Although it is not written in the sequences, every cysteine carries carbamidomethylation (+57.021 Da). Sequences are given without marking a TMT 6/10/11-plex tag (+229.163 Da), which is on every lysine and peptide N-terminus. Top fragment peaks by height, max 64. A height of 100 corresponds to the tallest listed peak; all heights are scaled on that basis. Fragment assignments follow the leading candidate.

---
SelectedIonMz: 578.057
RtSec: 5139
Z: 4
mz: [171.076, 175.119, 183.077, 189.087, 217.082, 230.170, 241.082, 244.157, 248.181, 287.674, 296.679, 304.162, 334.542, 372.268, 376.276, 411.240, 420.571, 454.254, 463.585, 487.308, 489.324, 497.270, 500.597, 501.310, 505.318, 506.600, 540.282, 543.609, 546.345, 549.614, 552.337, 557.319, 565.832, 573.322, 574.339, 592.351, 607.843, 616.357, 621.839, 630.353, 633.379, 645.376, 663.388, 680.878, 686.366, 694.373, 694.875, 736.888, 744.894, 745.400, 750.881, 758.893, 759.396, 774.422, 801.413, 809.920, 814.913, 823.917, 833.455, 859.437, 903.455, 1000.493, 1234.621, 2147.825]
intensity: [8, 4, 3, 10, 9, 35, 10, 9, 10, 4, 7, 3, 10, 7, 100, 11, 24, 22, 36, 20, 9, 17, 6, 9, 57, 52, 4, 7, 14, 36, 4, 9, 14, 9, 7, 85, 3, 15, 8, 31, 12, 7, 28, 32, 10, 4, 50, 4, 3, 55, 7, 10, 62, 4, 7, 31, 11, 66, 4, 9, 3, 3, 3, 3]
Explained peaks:
189.087 → int. SE-CO
217.082 → int. SE
230.170 → cleaved tag
244.157 → y2-H2O^2+
287.674 → y3-H2O^2+
296.679 → y3^2+
334.542 → b4^3+
372.268 → b2^2+
376.276 → y1
420.571 → b6^3+
463.585 → b7^3+
487.308 → y2-H2O
501.310 → b4^2+
505.318 → y2
506.600 → b8^3+
549.614 → b9^3+
557.319 → b5-NH3^2+
565.832 → b5^2+
574.339 → y3-H2O
592.351 → y3
621.839 → b6-NH3^2+
630.353 → b6^2+
645.376 → y4-H2O
663.388 → y4
686.366 → b7-NH3^2+
694.875 → b7^2+
750.881 → b8-NH3^2+
759.396 → b8^2+
774.422 → y5-H2O
814.913 → b9-H2O^2+
823.917 → b9^2+
859.437 → b10^2+
903.455 → y6-H2O
Putative IDs:
  KREEEEEEEASEK (prob. 0.99)
Formula: C88[13C]12H164N21[15N]3O37; Bonds covered: 10 of 12; Neutral mass: 2308.199 Da

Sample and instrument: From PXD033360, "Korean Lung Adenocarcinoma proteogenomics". The biological material was derived from Homo sapiens. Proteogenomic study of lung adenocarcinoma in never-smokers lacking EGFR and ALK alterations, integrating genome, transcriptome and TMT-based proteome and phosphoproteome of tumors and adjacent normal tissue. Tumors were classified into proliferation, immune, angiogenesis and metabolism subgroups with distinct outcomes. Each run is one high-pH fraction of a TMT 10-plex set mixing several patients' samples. Digestion enzyme: trypsin. Setup: Q Exactive, HCD.